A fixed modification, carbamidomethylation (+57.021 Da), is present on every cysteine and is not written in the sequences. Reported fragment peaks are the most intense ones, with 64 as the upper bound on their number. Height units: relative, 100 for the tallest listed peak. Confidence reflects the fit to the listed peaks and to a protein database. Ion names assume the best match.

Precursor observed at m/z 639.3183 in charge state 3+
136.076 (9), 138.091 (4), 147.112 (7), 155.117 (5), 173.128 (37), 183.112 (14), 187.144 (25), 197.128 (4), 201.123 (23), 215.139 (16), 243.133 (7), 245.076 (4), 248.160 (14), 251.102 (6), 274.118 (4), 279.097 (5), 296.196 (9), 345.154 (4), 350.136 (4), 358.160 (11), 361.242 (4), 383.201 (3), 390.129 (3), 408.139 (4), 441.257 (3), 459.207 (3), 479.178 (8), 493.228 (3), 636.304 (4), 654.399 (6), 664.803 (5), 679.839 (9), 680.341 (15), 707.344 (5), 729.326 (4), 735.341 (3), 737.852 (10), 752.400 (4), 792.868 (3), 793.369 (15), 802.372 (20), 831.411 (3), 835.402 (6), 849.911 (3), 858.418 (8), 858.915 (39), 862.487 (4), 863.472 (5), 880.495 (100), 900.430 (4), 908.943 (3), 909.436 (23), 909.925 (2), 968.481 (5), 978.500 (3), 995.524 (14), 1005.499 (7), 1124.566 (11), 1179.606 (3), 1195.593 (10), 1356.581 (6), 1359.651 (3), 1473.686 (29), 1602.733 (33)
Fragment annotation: {"y1 +K": 147.11, "y2 +T": 248.16, "y3 +L": 361.24, "y5 +RH": 654.40, "y7 +PE": 880.50, "y8 +D": 995.52, "y9 +E": 1124.57, "y10 +A": 1195.59, "y11++ +Y": 679.84, "y12 +D": 1473.69, "y13 +E": 1602.73, "y14++ +L": 858.42, "y15++ +T": 908.94, "b2 +VT": 201.12, "y7-H2O": 862.49, "y7-NH3": 863.47, "y8-NH3": 978.50, "y13-H2O++": 792.87, "y13-NH3++": 793.37, "y14-NH3++": 849.91, "y15-NH3++": 900.43, "b2-H2O": 183.11, "b3-H2O": 296.20, "a2": 173.13, "internal TL-CO": 187.14, "internal TL-H2O": 197.13, "internal TL": 215.14, "internal LE": 243.13, "internal ED": 245.08, "internal DY-CO": 251.10, "internal DY": 279.10, "internal DYA": 350.14, "internal LED": 358.16, "internal PER": 383.20, "internal EDY-H2O": 390.13, "internal EDY": 408.14, "internal TLED": 459.21, "internal EDYA": 479.18, "imm(Y)": 136.08}
First choice: VTLEDYAEDPERHLTK
Confidence: almost certain
Elemental formula: C83H130N22O30
Calculated mass: 1914.9323 Da
Mass error: +0.4 ppm
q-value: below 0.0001
Source protein: 5-oxoprolinase (SMACR_03136, A0A8S8ZXX1)
Location: 141-156
Order not shown by the fragments: P10-E11, R12-H13
Likely interfering peptide: SWAVQAPNYSR, 2+, precursor 639.81. Ions: b2 274.12, b3 345.15, y5 636.30, y6 707.34, y7 835.40

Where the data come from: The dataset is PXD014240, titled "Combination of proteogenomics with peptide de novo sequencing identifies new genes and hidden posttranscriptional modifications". This one is from Sordaria macrospora. Sample conditions: strain: R19027 (wild type); genotype: wild type; genome: PRJNA391581; material: mycelium; time: 7 days; medium: BMM liquid medium; method: trypsin digestion, pH 8. Protease: trypsin.